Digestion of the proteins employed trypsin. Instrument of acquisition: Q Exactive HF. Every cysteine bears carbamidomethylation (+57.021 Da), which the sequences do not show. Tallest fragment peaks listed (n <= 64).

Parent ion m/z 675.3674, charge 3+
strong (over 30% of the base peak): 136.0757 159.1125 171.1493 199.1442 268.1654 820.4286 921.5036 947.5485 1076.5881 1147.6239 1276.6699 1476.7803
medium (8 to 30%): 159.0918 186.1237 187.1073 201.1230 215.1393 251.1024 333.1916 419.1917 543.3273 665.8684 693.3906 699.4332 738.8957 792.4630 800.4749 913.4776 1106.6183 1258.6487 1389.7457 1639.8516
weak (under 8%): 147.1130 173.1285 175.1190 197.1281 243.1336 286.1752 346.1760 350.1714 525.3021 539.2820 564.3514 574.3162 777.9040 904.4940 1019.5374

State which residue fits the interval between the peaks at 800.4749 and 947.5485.
Measured gap 147.0736 versus residue mass 147.0684: a match to phenylalanine (F).

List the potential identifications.
VVSVYSLEAEFTRPLWK
Probability correct: 0.99

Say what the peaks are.
136.0757 Y immonium; 147.1130 y1; 159.0918 W immonium; 159.1125 int. VS-CO; 171.1493 a2; 173.1285 int. SL-CO; 187.1073 int. VS; 199.1442 b2; 201.1230 int. SL; 215.1393 int. LE-CO; 243.1336 int. LE; 251.1024 int. YS; 268.1654 b3-H2O; 286.1752 b3; 333.1916 y2; 350.1714 int. SVY; 543.3273 y4; 574.3162 y9²⁺; 699.4332 y5; 738.8957 y12²⁺; 800.4749 y6; 820.4286 y13²⁺; 913.4776 y15²⁺; 947.5485 y7; 1076.5881 y8; 1147.6239 y9; 1258.6487 y10-H2O; 1276.6699 y10; 1389.7457 y11; 1476.7803 y12; 1639.8516 y13

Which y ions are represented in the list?
y1, y2, y4, y5, y6, y7, y8, y9, y10, y11, y12, y13 and y15.

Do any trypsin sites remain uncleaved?
No.